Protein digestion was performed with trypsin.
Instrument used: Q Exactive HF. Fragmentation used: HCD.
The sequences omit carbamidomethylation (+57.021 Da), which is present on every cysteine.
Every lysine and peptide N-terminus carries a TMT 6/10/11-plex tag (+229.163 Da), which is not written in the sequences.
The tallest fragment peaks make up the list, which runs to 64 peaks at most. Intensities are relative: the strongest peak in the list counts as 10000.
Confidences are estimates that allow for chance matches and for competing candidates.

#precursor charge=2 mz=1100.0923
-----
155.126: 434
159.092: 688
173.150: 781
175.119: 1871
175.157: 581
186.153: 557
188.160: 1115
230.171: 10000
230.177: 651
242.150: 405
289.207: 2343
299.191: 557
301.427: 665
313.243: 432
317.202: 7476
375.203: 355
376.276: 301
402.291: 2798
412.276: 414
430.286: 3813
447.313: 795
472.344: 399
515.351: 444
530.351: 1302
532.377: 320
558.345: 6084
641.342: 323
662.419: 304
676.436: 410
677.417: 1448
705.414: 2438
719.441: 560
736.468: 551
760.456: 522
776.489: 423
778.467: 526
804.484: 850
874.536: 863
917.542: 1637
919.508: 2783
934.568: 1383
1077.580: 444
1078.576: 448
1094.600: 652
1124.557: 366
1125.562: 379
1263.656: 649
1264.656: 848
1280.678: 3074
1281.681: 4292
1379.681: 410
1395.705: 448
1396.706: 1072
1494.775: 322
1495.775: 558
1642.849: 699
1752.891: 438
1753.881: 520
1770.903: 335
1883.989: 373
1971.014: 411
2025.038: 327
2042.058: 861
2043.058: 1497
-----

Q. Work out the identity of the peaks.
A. 159.09 (immonium W); 230.17 (tag ion); 242.15 (IQ internal); 289.21 (a1); 317.20 (b1); 375.20 (QFV internal); 402.29 (a2); 412.28 (b2-H2O); 430.29 (b2); 530.35 (a3); 558.35 (b3); 662.42 (y4-NH3); 677.42 (a4); 705.41 (b4); 719.44 (y5-NH3); 736.47 (y5); 760.46 (PTGFK internal); 776.49 (a5); 804.48 (b5); 917.54 (y7-NH3); 919.51 (b6); 934.57 (y7); 1077.58 (y8-NH3); 1078.58 (y8-NH3 13C); 1094.60 (y8); 1263.66 (y9-NH3); 1264.66 (y9-NH3 13C); 1280.68 (y9); 1281.68 (y9 13C); 1395.71 (y10); 1494.78 (y11); 1495.78 (y11 13C); 1752.89 (y13-NH3); 1753.88 (y13-NH3 13C); 2025.04 (b13)

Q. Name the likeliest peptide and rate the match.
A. SIQFVDWCPTGFKVG [99%]